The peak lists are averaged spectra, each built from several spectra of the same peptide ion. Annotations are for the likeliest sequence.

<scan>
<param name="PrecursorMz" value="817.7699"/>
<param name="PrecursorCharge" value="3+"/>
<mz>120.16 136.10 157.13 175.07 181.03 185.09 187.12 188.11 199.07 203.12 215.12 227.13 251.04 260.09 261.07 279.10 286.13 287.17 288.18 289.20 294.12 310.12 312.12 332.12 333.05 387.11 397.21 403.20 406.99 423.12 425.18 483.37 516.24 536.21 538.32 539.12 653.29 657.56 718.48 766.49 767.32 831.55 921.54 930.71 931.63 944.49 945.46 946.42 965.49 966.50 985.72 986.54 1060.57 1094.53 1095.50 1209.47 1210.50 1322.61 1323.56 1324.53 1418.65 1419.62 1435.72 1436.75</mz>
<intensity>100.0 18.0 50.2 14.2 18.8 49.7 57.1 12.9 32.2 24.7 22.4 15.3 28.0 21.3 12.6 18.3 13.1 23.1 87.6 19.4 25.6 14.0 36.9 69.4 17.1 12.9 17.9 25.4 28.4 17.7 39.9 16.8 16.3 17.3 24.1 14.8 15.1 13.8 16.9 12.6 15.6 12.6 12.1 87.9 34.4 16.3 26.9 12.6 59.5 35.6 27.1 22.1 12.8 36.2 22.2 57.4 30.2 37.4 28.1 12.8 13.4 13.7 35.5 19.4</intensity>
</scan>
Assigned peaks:
| m/z | ion |
|---|---|
| 175.07 | y1 +R |
| 288.18 | y2 +L |
| 403.20 | y3 +D |
| 516.24 | y4 +L |
| 653.29 | y5 +H |
| 767.32 | y6 +N |
| 965.49 | y8 +PT |
| 483.37 | y8(2+) |
| 1094.53 | y9 +E |
| 1209.47 | y10 +D |
| 1322.61 | y11 +L |
| 1435.72 | y12 +L |
| 718.48 | y12(2+) |
| 831.55 | y14(2+) +LL |
| 930.71 | y16(2+) +PT |
| 1060.57 | y18(2+) +MQ[Deamidated] |
| 185.09 | b2 +AL |
| 332.12 | b3 +F |
| 921.54 | y16-18(2+) |
| 157.13 | a2 or y1-18 |
| 120.16 | imm. F |
| 966.50 | y8 13C |
| 1095.50 | y9 13C |
| 1210.50 | y10 13C |
| 1323.56 | y11 13C |
| 1436.75 | y12 13C |
Likeliest peptide: ALFMQ[Deamidated]PTLLLLDEPTNHLDLR
Est. probability: 0.99
Also possible: none found
Mods: deamidation on Q5; Chemical formula: C111H179N27O33S; Theoretical neutral mass: 2450.2879 Da; Share of listed intensity explained: 54%; Cleavages seen: 15 of 20; Residues the ladder does not order: A1-L2, M4-Q5, P6-T7, P14-T15

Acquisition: The sample analysed here came from Zea mays. The data were collected using HCD fragmentation. Fragment m/z values are accurate only to about 0.5.